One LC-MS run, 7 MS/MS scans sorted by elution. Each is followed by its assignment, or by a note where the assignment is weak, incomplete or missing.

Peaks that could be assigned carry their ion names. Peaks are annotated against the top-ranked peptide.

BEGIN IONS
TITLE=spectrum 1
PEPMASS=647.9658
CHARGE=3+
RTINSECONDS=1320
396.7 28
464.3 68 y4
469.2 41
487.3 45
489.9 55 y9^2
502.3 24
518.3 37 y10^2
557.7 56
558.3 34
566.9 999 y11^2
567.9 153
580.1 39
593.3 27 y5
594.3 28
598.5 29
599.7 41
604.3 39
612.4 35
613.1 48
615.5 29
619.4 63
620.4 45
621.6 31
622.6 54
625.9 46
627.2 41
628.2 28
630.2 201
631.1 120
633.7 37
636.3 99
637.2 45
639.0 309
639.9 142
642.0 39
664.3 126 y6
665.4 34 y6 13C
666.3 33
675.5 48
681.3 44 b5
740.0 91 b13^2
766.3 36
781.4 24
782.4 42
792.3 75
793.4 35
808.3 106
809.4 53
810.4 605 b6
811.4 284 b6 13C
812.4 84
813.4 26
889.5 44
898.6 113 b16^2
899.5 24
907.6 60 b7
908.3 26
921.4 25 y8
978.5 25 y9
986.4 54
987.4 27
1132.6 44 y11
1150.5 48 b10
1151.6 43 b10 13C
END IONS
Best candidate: YREMTEPGGEKAESSE[Methyl]K
Conf.: 80%
Close rivals: none in contention
Measured neutral mass: 1940.876 Da

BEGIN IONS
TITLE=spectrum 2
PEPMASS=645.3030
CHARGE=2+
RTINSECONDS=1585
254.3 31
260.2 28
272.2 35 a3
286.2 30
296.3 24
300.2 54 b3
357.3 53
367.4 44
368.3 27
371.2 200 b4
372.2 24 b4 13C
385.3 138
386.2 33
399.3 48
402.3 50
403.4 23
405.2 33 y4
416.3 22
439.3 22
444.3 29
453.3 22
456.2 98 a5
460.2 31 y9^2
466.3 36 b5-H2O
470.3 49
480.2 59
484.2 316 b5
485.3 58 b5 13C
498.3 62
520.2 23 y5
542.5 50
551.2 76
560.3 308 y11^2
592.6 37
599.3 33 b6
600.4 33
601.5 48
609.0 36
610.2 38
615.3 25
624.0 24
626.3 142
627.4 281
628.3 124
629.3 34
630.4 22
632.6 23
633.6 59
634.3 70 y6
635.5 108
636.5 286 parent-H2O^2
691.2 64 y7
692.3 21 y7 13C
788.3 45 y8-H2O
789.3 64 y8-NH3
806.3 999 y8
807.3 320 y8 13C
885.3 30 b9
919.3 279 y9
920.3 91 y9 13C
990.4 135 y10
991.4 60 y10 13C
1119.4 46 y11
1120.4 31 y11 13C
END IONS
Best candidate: AVEALN[Deamidated]GNDNSGK
Conf.: 98%
Close rivals: none in contention
Mods: deamidation on N6
Error: +1.5 ppm
Measured neutral mass: 1288.591 Da

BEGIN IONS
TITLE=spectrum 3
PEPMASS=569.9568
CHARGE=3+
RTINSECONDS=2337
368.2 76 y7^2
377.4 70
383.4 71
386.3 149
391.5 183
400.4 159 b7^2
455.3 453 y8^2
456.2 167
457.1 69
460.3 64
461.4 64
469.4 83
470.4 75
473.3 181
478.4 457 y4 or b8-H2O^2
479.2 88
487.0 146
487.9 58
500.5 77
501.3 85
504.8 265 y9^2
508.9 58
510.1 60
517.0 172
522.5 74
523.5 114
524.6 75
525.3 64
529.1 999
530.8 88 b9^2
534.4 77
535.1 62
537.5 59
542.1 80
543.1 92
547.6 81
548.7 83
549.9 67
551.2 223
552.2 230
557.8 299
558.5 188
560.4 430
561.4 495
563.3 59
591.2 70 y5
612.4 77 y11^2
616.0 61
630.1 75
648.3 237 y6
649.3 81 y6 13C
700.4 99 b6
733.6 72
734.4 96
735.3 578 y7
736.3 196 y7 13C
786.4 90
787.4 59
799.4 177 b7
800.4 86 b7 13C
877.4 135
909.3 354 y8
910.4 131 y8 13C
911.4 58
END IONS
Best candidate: LKDQTNVC[Propionamide]SGLTTEK
Conf.: 90%
Close rivals: none in contention
Mods: propionamide on C8
Error: -1.4 ppm
Measured neutral mass: 1706.849 Da

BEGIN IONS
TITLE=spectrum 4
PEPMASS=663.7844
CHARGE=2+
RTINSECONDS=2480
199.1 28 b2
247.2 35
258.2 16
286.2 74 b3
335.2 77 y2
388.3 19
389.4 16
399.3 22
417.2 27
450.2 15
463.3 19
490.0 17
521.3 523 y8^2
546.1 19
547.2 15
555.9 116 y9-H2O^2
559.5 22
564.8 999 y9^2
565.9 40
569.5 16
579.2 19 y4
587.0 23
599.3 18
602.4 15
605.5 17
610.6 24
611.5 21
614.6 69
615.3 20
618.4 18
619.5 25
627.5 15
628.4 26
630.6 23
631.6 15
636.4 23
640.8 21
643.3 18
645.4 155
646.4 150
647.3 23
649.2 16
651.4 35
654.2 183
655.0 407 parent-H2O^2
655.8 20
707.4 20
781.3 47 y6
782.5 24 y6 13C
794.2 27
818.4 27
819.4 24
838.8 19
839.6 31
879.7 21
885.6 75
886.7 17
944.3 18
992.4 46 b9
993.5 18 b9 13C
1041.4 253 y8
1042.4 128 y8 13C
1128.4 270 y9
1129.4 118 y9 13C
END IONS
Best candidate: VVSPYN[Deamidated]SEDC[Carbamidomethyl]R
Conf.: 95%
Close rivals: none in contention
Mods: deamidation on N6 and carbamidomethylation on C10
Error: -1.2 ppm
Measured neutral mass: 1325.554 Da

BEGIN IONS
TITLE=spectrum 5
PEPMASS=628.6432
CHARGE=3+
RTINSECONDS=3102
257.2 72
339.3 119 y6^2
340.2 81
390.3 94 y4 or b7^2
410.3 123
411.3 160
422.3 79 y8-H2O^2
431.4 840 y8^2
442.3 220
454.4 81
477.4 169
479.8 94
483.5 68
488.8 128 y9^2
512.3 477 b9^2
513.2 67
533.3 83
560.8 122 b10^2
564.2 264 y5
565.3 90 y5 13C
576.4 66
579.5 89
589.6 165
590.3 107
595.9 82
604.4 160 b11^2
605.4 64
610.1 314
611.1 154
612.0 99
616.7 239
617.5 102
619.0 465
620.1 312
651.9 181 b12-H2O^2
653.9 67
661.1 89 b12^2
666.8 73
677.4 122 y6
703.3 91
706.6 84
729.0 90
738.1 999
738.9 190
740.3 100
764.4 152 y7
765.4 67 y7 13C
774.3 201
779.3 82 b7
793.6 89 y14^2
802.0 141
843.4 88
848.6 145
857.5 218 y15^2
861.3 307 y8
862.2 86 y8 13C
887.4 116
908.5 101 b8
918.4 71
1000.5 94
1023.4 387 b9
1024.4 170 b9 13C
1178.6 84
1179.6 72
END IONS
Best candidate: VAQTHLEEDPSIC[Propionamide]GSVK
Conf.: 70%
Close rivals: none in contention
Measured neutral mass: 1882.908 Da

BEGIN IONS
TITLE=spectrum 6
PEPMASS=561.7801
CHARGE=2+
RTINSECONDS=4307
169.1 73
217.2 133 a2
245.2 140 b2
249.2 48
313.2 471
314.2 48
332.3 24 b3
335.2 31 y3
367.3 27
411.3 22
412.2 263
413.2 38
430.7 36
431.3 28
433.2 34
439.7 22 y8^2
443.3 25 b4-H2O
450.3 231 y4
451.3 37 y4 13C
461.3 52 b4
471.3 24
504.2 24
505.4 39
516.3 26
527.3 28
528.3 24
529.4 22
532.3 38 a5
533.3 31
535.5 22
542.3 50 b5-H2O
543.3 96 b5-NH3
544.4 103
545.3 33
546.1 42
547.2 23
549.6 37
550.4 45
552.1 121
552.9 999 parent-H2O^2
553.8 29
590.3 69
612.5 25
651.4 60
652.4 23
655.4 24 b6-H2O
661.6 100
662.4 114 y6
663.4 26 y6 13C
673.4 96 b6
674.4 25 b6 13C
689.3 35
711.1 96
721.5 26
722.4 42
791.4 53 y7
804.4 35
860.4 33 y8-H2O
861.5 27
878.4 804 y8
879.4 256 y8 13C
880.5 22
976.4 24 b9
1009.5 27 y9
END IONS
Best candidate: LMSEVLN[Deamidated]GMK
Conf.: 98%
Close rivals: none in contention
Mods: deamidation on N7
Error: -0.4 ppm
Measured neutral mass: 1121.546 Da

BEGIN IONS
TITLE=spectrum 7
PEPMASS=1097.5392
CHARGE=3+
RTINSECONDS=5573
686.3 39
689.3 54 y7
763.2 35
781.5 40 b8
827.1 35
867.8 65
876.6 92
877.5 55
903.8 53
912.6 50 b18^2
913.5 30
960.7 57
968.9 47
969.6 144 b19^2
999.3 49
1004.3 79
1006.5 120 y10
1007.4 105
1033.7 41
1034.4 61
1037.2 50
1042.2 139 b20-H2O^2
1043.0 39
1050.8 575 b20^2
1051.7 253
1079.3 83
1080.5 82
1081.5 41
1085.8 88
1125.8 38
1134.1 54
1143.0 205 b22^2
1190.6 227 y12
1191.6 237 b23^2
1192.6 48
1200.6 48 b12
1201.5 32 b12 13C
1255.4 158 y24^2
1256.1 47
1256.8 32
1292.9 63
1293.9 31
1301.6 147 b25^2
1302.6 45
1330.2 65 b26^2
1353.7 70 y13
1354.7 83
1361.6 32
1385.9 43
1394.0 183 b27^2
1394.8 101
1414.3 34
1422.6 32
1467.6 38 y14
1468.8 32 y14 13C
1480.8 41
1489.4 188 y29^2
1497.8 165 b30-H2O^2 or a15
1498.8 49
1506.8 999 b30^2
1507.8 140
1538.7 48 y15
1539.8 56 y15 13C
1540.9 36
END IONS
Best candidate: NAQPGTVIHPGQPQ[Deamidated]VQVANYPSPGYGQGPAPY
Conf.: 25%
Close rivals: NAQPGTVIHPGQPQVQ[Deamidated]VANYPSPGYGQGPAPY [25%]; NAQPGTVIHPGQ[Deamidated]PQVQVANYPSPGYGQGPAPY [15%]; NAQPGTVIHPGQPQVQVAN[Deamidated]YPSPGYGQGPAPY [15%]
Localization is not certain.
Measured neutral mass: 3289.596 Da

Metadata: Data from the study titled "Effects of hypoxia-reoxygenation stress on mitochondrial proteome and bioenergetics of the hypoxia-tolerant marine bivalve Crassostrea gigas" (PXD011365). The sample was obtained from Magallana gigas. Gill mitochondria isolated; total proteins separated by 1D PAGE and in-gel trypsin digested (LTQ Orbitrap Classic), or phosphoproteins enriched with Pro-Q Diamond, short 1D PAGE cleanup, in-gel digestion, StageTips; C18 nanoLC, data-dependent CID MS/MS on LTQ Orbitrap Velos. Sample conditions: material: gill mitochondria; extract: phosphoprotein-enriched mitochondrial proteins. The digest was prepared with trypsin. Ions fragmented via CID. Fragment tolerance: 0.5 m/z.